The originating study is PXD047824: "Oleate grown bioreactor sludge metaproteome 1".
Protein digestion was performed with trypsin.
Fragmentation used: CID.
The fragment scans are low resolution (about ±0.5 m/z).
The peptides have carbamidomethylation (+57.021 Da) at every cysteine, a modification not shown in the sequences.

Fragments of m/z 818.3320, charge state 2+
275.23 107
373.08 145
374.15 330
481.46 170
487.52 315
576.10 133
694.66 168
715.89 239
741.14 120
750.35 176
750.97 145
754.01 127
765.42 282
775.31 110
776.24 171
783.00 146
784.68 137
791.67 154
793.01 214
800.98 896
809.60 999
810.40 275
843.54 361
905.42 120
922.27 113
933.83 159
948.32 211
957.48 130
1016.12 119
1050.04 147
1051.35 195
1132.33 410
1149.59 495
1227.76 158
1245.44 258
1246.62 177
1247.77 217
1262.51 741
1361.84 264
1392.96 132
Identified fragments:
y3: 374.15
y4: 487.52
y7: 843.54
y8: 957.48
y11: 1361.84
b2: 275.23
b7: 922.27
b9: 1149.59
b10: 1262.51
b3-NH3: 373.08
b6-H2O: 775.31
b6-NH3: 776.24
b7-NH3: 905.42
b10-NH3: 1245.44
p-H2O++: 809.60
What it could be:
1. CNDCENEQVIFAH | confident, 99%
Mods: only the fixed ones
Chemical formula: C66H98N20O25S2
Calculated mass: 1634.6453 Da
Error: +2.5 ppm
Intensity explained: 47%
Bonds covered: 6 of 12
Cleavage: one end was not made by the enzyme